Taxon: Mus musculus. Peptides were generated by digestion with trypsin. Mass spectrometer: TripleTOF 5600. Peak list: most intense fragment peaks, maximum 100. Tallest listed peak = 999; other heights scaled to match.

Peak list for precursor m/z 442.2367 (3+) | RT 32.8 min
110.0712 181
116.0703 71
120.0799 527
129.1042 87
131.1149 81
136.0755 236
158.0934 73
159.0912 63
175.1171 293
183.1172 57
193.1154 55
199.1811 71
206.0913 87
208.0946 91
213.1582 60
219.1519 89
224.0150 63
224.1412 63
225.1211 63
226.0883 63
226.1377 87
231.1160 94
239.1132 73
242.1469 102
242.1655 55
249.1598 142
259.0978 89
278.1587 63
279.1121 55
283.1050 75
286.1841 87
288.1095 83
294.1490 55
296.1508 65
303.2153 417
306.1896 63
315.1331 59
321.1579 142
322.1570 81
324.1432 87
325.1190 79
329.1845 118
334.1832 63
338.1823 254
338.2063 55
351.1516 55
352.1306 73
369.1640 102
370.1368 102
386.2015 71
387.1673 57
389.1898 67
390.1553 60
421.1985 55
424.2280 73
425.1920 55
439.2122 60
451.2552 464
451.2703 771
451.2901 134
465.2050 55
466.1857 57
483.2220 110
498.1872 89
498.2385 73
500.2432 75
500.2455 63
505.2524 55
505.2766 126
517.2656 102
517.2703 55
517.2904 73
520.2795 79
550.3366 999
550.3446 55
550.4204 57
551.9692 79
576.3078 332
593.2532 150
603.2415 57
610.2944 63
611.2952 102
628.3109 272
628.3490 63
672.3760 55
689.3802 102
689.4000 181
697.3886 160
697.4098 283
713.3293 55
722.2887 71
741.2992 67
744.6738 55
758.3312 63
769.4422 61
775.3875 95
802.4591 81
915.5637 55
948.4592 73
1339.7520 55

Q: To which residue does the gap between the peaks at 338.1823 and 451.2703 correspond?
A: Gap 113.0880: leucine or isoleucine (L/I), residue mass 113.0841.

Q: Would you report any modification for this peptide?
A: The answer is no.

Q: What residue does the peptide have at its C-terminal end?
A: Arginine (R).

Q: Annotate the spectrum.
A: 175.1171 [y1] | 338.1823 [y2] | 451.2703 [y3] | 226.1377 [y3(2+)] | 550.3366 [y4] | 697.4098 [y5] | 242.1469 [b2] | 329.1845 [b3] | 386.2015 [b4] | 500.2455 [b5] | 628.3109 [b6] | 775.3875 [b7] | 158.0934 [y1-NH3] | 321.1579 [y2-NH3] | 224.1412 [b2-H2O] | 225.1211 [b2-NH3] | 483.2220 [b5-NH3] | 610.2944 [b6-H2O] | 120.0799 [immonium F] | 136.0755 [immonium Y]

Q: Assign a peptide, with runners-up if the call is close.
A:
1) LQSGNQFVLYR, 99%

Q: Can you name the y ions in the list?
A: y1, y2, y3, y4 and y5.

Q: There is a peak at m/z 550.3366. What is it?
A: The annotation at m/z 550.3366 is y4, which stands for the last 4 residues (VLYR), charge 1+.

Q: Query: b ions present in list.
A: b2, b3, b4, b5, b6 and b7.

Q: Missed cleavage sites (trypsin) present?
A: No site was missed.